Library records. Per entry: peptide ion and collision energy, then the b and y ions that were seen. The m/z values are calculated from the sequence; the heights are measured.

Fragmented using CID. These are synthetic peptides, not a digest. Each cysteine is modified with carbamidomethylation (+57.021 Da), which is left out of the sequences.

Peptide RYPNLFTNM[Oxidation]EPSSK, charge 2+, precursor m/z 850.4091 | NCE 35
m=320.172 h=6 b2
m=321.177 h=4 y3
m=404.679 h=2 y7++
m=417.224 h=7 b3
m=418.230 h=76 y4
m=455.203 h=4 y8++
m=503.759 h=7 b8++
m=531.267 h=12 b4
m=547.272 h=12 y5
m=577.277 h=8 b9++
m=585.279 h=5 y10++
m=641.798 h=7 b10++
m=642.300 h=1 y11++
m=644.352 h=31 b5
m=690.827 h=10 y12++
m=733.840 h=19 b12++
m=772.359 h=13 y13++
m=777.356 h=24 b13++
m=791.420 h=57 b6
m=808.351 h=28 y7
m=892.468 h=17 b7
m=909.398 h=24 y8
m=1006.510 h=11 b8
m=1056.467 h=12 y9
m=1153.546 h=8 b9
m=1169.551 h=9 y10
m=1282.589 h=100 b10
m=1283.594 h=46 y11
m=1379.641 h=2 b11
m=1380.646 h=9 y12
m=1466.673 h=7 b12
m=1543.710 h=4 y13
m=1553.705 h=3 b13

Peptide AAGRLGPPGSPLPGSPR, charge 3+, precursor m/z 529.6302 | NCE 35
m=175.119 h=1 y1
m=180.106 h=1 y3++
m=200.103 h=1 b3
m=235.148 h=1 b5++
m=257.143 h=33 y5++
m=263.658 h=1 b6++
m=272.172 h=1 y2
m=312.185 h=4 b7++
m=313.685 h=1 y6++
m=356.204 h=3 b4
m=359.204 h=2 y3
m=360.711 h=4 b8++
m=362.211 h=30 y7++
m=389.222 h=3 b9++
m=405.727 h=5 y8++
m=416.225 h=7 y4
m=432.738 h=40 b10++
m=434.238 h=2 y9++
m=469.288 h=3 b5
m=481.264 h=16 b11++
m=482.764 h=3 y10++
m=513.278 h=100 y5
m=526.310 h=2 b6
m=531.291 h=1 y11++
m=537.806 h=34 b12++
m=559.801 h=3 y12++
m=586.333 h=4 b13++
m=614.844 h=3 b14++
m=616.343 h=2 y13++
m=623.362 h=2 b7
m=626.362 h=7 y6
m=658.359 h=2 b15++
m=694.394 h=1 y14++
m=720.415 h=1 b8
m=722.905 h=10 y15++
m=723.415 h=39 y7
m=758.423 h=1 y16++
m=777.437 h=4 b9
m=810.447 h=2 y8
m=864.469 h=27 b10
m=867.468 h=2 y9
m=961.521 h=1 b11
m=964.521 h=2 y10
m=1061.574 h=1 y11
m=1074.605 h=6 b12

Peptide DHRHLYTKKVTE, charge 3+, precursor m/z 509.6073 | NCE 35
m=148.060 h=6 y1
m=249.108 h=10 y2
m=253.093 h=6 b2
m=273.630 h=3 b4++
m=348.177 h=1 y3
m=353.211 h=4 y6++
m=409.194 h=61 b3
m=411.704 h=12 b6++
m=434.742 h=11 y7++
m=462.228 h=42 b7++
m=491.284 h=100 y8++
m=526.275 h=11 b8++
m=546.253 h=11 b4
m=559.814 h=3 y9++
m=590.323 h=5 b9++
m=604.366 h=23 y5
m=637.864 h=5 y10++
m=639.857 h=34 b10++
m=659.337 h=7 b5
m=690.381 h=43 b11++
m=705.414 h=9 y6
m=706.394 h=2 y11++
m=868.477 h=4 y7

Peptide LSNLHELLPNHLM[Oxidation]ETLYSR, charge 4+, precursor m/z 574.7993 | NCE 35
m=175.119 h=1 y1
m=201.123 h=3 b2
m=213.111 h=1 y3++
m=262.151 h=1 y2
m=269.653 h=1 y4++
m=283.158 h=1 b5++
m=315.166 h=1 b3
m=320.177 h=1 y5++
m=347.680 h=1 b6++
m=389.194 h=1 y9+++
m=404.222 h=5 b7++
m=423.563 h=1 b11+++
m=425.214 h=10 y3
m=427.208 h=1 y10+++
m=428.250 h=2 b4
m=458.216 h=1 y7++
m=459.559 h=16 y11+++
m=460.764 h=15 b8++
m=497.254 h=3 y12+++
m=509.290 h=1 b9++
m=510.270 h=3 b13+++
m=514.758 h=3 y8++
m=534.948 h=1 y13+++
m=538.298 h=8 y4
m=553.284 h=1 b14+++
m=566.311 h=21 b10++
m=577.963 h=1 y14+++
m=583.287 h=1 y9++
m=586.966 h=3 b15+++
m=623.649 h=6 y15+++
m=624.661 h=1 b16+++
m=639.346 h=1 y5
m=640.309 h=1 y10++
m=661.344 h=7 y16+++
m=688.835 h=92 y11++
m=691.383 h=1 b12++
m=694.352 h=5 b6
m=699.358 h=68 y17+++
m=708.026 h=1 b18+++
m=728.369 h=100 y18+++
m=745.377 h=11 y12++
m=764.901 h=1 b13++
m=801.919 h=5 y13++
m=807.436 h=9 b7
m=829.422 h=3 b14++
m=866.440 h=4 y14++
m=879.946 h=5 b15++
m=915.424 h=1 y7
m=920.520 h=4 b8
m=934.970 h=1 y15++
m=936.488 h=1 b16++
m=991.512 h=1 y16++
m=1017.573 h=1 b9
m=1028.508 h=1 y8
m=1048.533 h=1 y17++
m=1061.536 h=1 b18++
m=1165.567 h=1 y9
m=1279.610 h=1 y10

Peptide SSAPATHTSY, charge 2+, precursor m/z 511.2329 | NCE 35
m=175.071 h=5 b2
m=182.081 h=10 y1
m=246.108 h=9 b3
m=269.113 h=4 y2
m=304.637 h=1 y5++
m=340.156 h=1 y6++
m=343.161 h=2 b4
m=370.161 h=4 y3
m=377.180 h=1 b8++
m=388.682 h=58 y7++
m=414.198 h=3 b5
m=420.696 h=13 b9++
m=424.201 h=80 y8++
m=467.717 h=5 y9++
m=515.246 h=1 b6
m=608.267 h=6 y5
m=652.305 h=5 b7
m=679.305 h=6 y6
m=753.353 h=4 b8
m=776.357 h=100 y7
m=840.385 h=18 b9
m=847.394 h=15 y8
m=934.427 h=1 y9

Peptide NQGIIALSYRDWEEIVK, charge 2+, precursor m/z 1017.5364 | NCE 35
m=300.130 h=9 b3
m=359.265 h=10 y3
m=413.214 h=22 b4
m=488.308 h=24 y4
m=526.298 h=8 b5
m=597.336 h=11 b6
m=616.325 h=2 b11++
m=617.350 h=9 y5
m=619.314 h=1 y9++
m=709.365 h=8 b12++
m=710.420 h=12 b7
m=719.372 h=3 y11++
m=754.891 h=5 y12++
m=773.886 h=26 b13++
m=797.452 h=5 b8
m=803.430 h=64 y6
m=811.433 h=14 y13++
m=838.407 h=67 b14++
m=867.975 h=6 y14++
m=894.949 h=26 b15++
m=896.486 h=34 y15++
m=918.457 h=16 y7
m=944.484 h=12 b16++
m=960.515 h=15 b9
m=1074.558 h=11 y8
m=1116.616 h=23 b10
m=1231.643 h=100 b11
m=1237.621 h=22 y9
m=1324.653 h=54 y10
m=1417.722 h=24 b12
m=1437.737 h=36 y11
m=1508.774 h=44 y12
m=1546.765 h=53 b13
m=1621.858 h=37 y13
m=1675.807 h=46 b14
m=1734.943 h=3 y14
m=1788.891 h=52 b15
m=1791.964 h=8 y15
m=1887.960 h=23 b16

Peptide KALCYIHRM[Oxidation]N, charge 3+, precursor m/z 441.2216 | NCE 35
m=133.061 h=1 y1
m=157.115 h=1 b3++
m=200.139 h=1 b2
m=218.602 h=1 y3++
m=237.131 h=1 b4++
m=280.096 h=1 y2
m=287.132 h=5 y4++
m=313.223 h=1 b3
m=318.662 h=1 b5++
m=343.674 h=2 y5++
m=375.204 h=1 b6++
m=425.205 h=2 y6++
m=436.197 h=1 y3
m=443.734 h=1 b7++
m=473.254 h=4 b4
m=505.221 h=6 y7++
m=521.784 h=4 b8++
m=561.763 h=32 y8++
m=573.256 h=18 y4
m=597.281 h=100 y9++
m=636.317 h=7 b5
m=686.340 h=2 y5
m=749.401 h=2 b6
m=849.404 h=1 y6
m=886.460 h=1 b7
m=1009.434 h=1 y7

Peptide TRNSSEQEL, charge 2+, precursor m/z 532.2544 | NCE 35
m=230.119 h=1 b4++
m=258.156 h=12 b2
m=261.145 h=12 y2
m=338.156 h=2 b6++
m=372.199 h=11 b3
m=389.203 h=13 y3
m=402.186 h=8 b7++
m=459.231 h=22 b4
m=466.707 h=100 b8++
m=518.246 h=6 y4
m=546.263 h=14 b5
m=605.278 h=5 y5
m=675.306 h=29 b6
m=692.310 h=4 y6
m=803.364 h=68 b7
m=806.353 h=10 y7
m=932.407 h=16 b8

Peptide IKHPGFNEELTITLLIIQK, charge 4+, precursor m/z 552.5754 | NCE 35
m=159.438 h=1 b4+++
m=178.445 h=1 b5+++
m=227.467 h=8 b6+++
m=242.186 h=7 b2
m=251.173 h=4 y4++
m=265.482 h=2 b7+++
m=267.163 h=1 b5++
m=275.171 h=6 y2
m=307.715 h=9 y5++
m=308.496 h=8 b8+++
m=351.510 h=2 b9+++
m=364.257 h=7 y6++
m=379.245 h=5 b3
m=388.255 h=31 y3
m=389.205 h=10 b10+++
m=414.781 h=27 y7++
m=462.240 h=12 b8++
m=471.323 h=11 y8++
m=476.298 h=5 b4
m=494.265 h=43 b13+++
m=501.340 h=57 y4
m=521.847 h=17 y9++
m=526.762 h=23 b9++
m=533.319 h=44 b5
m=569.654 h=40 b15+++
m=578.389 h=2 y10++
m=583.304 h=15 b10++
m=607.349 h=39 b16+++
m=614.424 h=69 y5
m=633.828 h=22 b11++
m=645.043 h=22 b17+++
m=656.038 h=11 y17+++
m=680.388 h=9 b6
m=687.730 h=19 b18+++
m=690.370 h=82 b12++
m=698.737 h=21 y18+++
m=707.432 h=14 y12++
m=727.508 h=28 y6
m=740.893 h=68 b13++
m=764.453 h=8 y13++
m=794.431 h=2 b7
m=797.435 h=100 b14++
m=828.555 h=23 y7
m=853.977 h=52 b15++
m=910.519 h=30 b16++
m=923.473 h=1 b8
m=941.639 h=2 y8
m=1047.602 h=1 y18++
m=1052.516 h=1 b9
m=1155.771 h=1 y10

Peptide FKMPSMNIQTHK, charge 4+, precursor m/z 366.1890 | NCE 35
m=129.078 h=34 y3+++
m=147.113 h=8 y1
m=171.764 h=2 y4+++
m=193.113 h=1 y3++
m=204.109 h=16 b3++
m=209.459 h=3 y5+++
m=247.473 h=6 y6+++
m=257.143 h=11 y4++
m=276.171 h=21 b2
m=284.172 h=4 y2
m=291.153 h=9 y7+++
m=296.152 h=24 b5++
m=313.685 h=27 y5++
m=320.164 h=5 y8+++
m=352.515 h=42 y9+++
m=361.672 h=2 b6++
m=370.706 h=9 y6++
m=385.219 h=39 y3
m=396.195 h=15 y10+++
m=407.211 h=16 b3
m=418.693 h=19 b7++
m=436.226 h=99 y7++
m=438.893 h=100 y11+++
m=439.214 h=100 b11+++
m=475.235 h=35 b8++
m=479.742 h=42 y8++
m=504.264 h=7 b4
m=513.278 h=22 y4
m=528.269 h=89 y9++
m=539.265 h=31 b9++
m=591.296 h=5 b5
m=593.789 h=3 y10++
m=626.362 h=10 y5
m=658.318 h=1 b11++
m=722.336 h=2 b6
m=740.405 h=2 y6
m=836.379 h=1 b7
m=871.445 h=1 y7

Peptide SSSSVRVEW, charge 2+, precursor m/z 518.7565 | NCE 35
m=175.071 h=9 b2
m=205.097 h=41 y1
m=262.103 h=1 b3
m=295.158 h=1 y4++
m=334.140 h=7 y2
m=349.135 h=2 b4
m=352.190 h=1 b7++
m=388.208 h=1 y6++
m=416.712 h=10 b8++
m=431.725 h=27 y7++
m=433.208 h=8 y3
m=448.204 h=6 b5
m=475.241 h=3 y8++
m=589.309 h=31 y4
m=604.305 h=13 b6
m=688.378 h=15 y5
m=703.373 h=25 b7
m=775.410 h=18 y6
m=832.416 h=100 b8
m=862.442 h=39 y7
m=949.474 h=1 y8

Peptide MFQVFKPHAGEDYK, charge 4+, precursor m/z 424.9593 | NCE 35
m=147.113 h=1 y1
m=213.105 h=1 y3++
m=273.793 h=1 y7+++
m=279.116 h=2 b2
m=306.137 h=1 y5++
m=306.143 h=1 y8+++
m=310.176 h=20 y2
m=339.178 h=2 b8+++
m=341.656 h=2 y6++
m=381.864 h=1 b10+++
m=391.207 h=1 b6++
m=397.865 h=1 y10+++
m=407.175 h=6 b3
m=410.185 h=11 y7++
m=424.878 h=1 b11+++
m=425.203 h=1 y3
m=439.733 h=1 b7++
m=458.712 h=1 y8++
m=473.574 h=6 y12+++
m=506.243 h=1 b4
m=508.263 h=3 b8++
m=517.575 h=1 b13+++
m=522.596 h=100 y13+++
m=522.759 h=100 y9++
m=554.246 h=1 y4
m=572.292 h=1 b10++
m=596.293 h=5 y10++
m=611.267 h=4 y5
m=636.813 h=1 b11++
m=645.828 h=10 y11++
m=653.312 h=1 b5
m=682.304 h=1 y6
m=694.327 h=2 b12++
m=709.857 h=1 y12++
m=775.858 h=1 b13++
m=781.407 h=1 b6
m=783.391 h=1 y13++
m=819.363 h=1 y7
m=916.416 h=1 y8
m=1015.518 h=1 b8

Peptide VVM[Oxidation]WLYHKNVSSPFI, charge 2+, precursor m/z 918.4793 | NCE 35
m=279.170 h=6 y2
m=346.180 h=12 b3
m=376.223 h=66 y3
m=446.250 h=2 y8++
m=463.255 h=15 y4
m=473.236 h=1 b7++
m=532.259 h=11 b4
m=537.284 h=1 b8++
m=550.287 h=7 y5
m=594.305 h=2 b9++
m=596.311 h=2 y10++
m=643.839 h=7 b10++
m=645.343 h=17 b5
m=649.356 h=5 y6
m=652.854 h=2 y11++
m=687.355 h=4 b11++
m=730.871 h=9 b12++
m=745.893 h=9 y12++
m=763.398 h=13 y7
m=779.398 h=6 b13++
m=808.406 h=18 b6
m=819.411 h=32 y13++
m=852.932 h=19 b14++
m=868.945 h=21 y14++
m=891.493 h=100 y8
m=945.465 h=20 b7
m=1028.552 h=50 y9
m=1073.560 h=14 b8
m=1187.603 h=11 b9
m=1191.616 h=46 y10
m=1286.671 h=43 b10
m=1304.700 h=14 y11
m=1373.703 h=25 b11
m=1460.735 h=65 b12

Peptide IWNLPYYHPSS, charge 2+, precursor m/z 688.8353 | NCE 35
m=290.135 h=1 y3
m=300.171 h=13 b2
m=377.164 h=1 y6++
m=414.214 h=30 b3
m=425.690 h=1 y7++
m=427.194 h=3 y4
m=482.232 h=1 y8++
m=527.298 h=37 b4
m=539.254 h=1 y9++
m=544.272 h=1 b8++
m=590.257 h=4 y5
m=592.798 h=1 b9++
m=624.350 h=1 b5
m=632.293 h=3 y10++
m=636.314 h=2 b10++
m=753.320 h=3 y6
m=787.414 h=2 b6
m=850.373 h=100 y7
m=950.477 h=6 b7
m=963.457 h=13 y8
m=1077.500 h=33 y9
m=1087.536 h=3 b8
m=1184.589 h=1 b9
m=1263.579 h=1 y10